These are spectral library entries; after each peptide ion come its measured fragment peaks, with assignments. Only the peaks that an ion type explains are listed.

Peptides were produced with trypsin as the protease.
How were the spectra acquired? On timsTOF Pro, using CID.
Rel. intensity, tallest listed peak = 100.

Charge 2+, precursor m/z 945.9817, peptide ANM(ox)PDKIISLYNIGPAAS
345.17 11 y4
384.19 4 y5-H2O
402.19 34 y5
515.28 10 y6
629.32 16 y7
631.82 3 b11^2+
673.29 2 b6
786.38 2 b7
792.38 21 y8
887.46 7 y9-H2O
899.46 21 b8
986.49 7 b9
992.49 6 y10
1081.57 3 b10-H2O
1099.58 9 b10
1262.65 10 b11
1359.67 2 b12-NH3
1376.68 21 b12
1489.78 15 b13
1529.76 6 b14-NH3
1546.79 17 b14
1714.87 19 b16
1767.92 7 b17-H2O
1785.91 33 b17
1890.96 100 precursor
Estimated probability: 90%
Runners-up: ANMP(ox)DKIISLYNIGPAAS - 10%